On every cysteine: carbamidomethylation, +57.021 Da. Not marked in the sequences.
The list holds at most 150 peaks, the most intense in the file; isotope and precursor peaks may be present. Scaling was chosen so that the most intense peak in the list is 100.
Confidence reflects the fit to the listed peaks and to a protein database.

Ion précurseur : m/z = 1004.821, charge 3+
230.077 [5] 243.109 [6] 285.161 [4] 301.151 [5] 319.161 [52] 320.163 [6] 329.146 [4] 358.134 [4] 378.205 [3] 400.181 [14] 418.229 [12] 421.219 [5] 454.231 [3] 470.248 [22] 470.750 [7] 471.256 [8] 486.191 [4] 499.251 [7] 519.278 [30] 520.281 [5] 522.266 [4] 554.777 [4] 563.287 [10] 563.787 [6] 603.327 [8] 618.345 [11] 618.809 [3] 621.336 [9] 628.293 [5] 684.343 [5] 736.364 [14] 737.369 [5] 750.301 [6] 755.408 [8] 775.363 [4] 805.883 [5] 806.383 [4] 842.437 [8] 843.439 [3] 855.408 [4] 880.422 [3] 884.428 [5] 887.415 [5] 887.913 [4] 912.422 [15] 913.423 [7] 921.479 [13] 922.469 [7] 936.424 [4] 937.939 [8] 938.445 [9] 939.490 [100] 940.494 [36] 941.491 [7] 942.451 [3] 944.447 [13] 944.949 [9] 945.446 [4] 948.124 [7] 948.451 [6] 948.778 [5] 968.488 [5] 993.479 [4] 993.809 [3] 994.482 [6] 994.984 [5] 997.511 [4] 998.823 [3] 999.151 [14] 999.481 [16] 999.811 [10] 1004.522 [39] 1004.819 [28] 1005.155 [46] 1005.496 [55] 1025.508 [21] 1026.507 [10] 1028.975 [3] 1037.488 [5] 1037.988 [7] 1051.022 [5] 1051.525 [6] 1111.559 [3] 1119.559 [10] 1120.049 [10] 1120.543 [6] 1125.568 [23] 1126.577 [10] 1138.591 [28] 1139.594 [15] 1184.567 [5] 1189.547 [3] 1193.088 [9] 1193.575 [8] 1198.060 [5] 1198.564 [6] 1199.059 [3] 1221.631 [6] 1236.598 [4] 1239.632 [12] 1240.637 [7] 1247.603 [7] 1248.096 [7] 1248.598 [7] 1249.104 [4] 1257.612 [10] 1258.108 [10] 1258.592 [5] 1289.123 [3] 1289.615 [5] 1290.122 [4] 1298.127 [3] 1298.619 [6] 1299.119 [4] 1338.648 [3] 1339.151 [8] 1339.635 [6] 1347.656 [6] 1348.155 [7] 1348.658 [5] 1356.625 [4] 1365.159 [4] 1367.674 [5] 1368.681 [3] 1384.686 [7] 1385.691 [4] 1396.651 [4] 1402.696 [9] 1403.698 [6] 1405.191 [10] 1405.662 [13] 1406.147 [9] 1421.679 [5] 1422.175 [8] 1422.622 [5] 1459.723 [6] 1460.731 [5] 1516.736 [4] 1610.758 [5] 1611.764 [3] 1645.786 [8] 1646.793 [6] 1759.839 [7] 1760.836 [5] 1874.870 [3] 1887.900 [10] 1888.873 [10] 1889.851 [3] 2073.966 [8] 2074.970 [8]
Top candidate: GINDVEFHLITYGGENQWPSHVTVN[+0.9840]GK
How sure: probable, 90%
Molecular formula: C135H198N36O43 | Monoisotopic mass: 3011.4413 Da | Explained intensity: 85% | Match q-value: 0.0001
Identified fragments:
230.077 int(ND)
243.109 int(NQ)
301.151 y3-H2O
319.161 y3
320.163 y3 isotope
329.146 int(NDV)
358.134 int(GGEN)
378.205 y7++
400.181 b4
418.229 y4
421.219 int(PSHV)
470.248 y9++
470.750 y9++ isotope
471.256 a5
499.251 b5
519.278 y5
520.281 y5 isotope
522.266 int(PSHVT)
554.777 y10-NH3++
563.287 y10++
563.787 y10++ isotope
618.345 y6
618.809 y11-NH3++
621.336 int(PSHVTV)
628.293 b6
684.343 y12++
755.408 y7
775.363 b7
805.883 y15++
806.383 y15++ isotope
842.437 y8
843.439 y8 isotope
880.422 b16++
884.428 a8
887.415 y16++
887.913 y16++ isotope
912.422 b8
913.423 b8 isotope
921.479 y9-H2O
922.469 y9-NH3
937.939 y17++
938.445 y17++ isotope
939.490 y9
940.494 y9 isotope
941.491 y9 2nd isotope
944.447 b17++
944.949 b17++ isotope
945.446 b17++ 2nd isotope
948.124 y25+++
948.451 y25+++ isotope
948.778 y25+++ 2nd isotope
994.482 y18++
994.984 y18++ isotope
997.511 a9
998.823 parent-H2O+++
999.151 parent-NH3+++
999.481 parent-NH3+++ isotope
999.811 parent-NH3+++ 2nd isotope
1004.819 parent+++
1005.155 parent+++ isotope
1005.496 parent+++ 2nd isotope
1025.508 b9
1026.507 b9 isotope
1028.975 b18-NH3++
1037.488 b18++
1037.988 b18++ isotope
1051.022 y19++
1051.525 y19++ isotope
1119.559 y20++
1125.568 y10
1126.577 y10 isotope
1138.591 b10
1139.594 b10 isotope
1184.567 y21-NH3++
1189.547 b21-NH3++
1193.088 y21++
1198.060 b21++
1198.564 b21++ isotope
1199.059 b21++ 2nd isotope
1221.631 b11-H2O
1236.598 y11-NH3
1239.632 b11
1240.637 b11 isotope
1247.603 b22++
1248.096 b22++ isotope
1248.598 b22++ 2nd isotope
1249.104 b22++ 3rd isotope
1257.612 y22++
1258.108 y22++ isotope
1289.123 b23-H2O++
1289.615 b23-H2O++ isotope
1290.122 b23-H2O++ 2nd isotope
1298.127 b23++
1298.619 y23-NH3++
1299.119 y23-NH3++ isotope
1338.648 b24-H2O++
1339.151 b24-NH3++
1347.656 b24++
1348.155 b24++ isotope
1348.658 b24++ 2nd isotope
1367.674 y12
1368.681 y12 isotope
1384.686 b12-H2O
1385.691 b12-H2O isotope
1396.651 b25-NH3++
1402.696 b12
1403.698 b12 isotope
1421.679 y25++
1422.175 y25++ isotope
1459.723 b13
1460.731 b13 isotope
1516.736 b14
1610.758 y15
1611.764 y15 isotope
1645.786 b15
1646.793 b15 isotope
1759.839 b16
1760.836 b16 isotope
1874.870 y17
1887.900 b17
2073.966 b18
2074.970 b18 isotope

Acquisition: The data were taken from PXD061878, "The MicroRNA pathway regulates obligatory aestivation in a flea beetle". Source species: Psylliodes chrysocephalus. The protease here was trypsin. These are HCD spectra acquired on Q Exactive.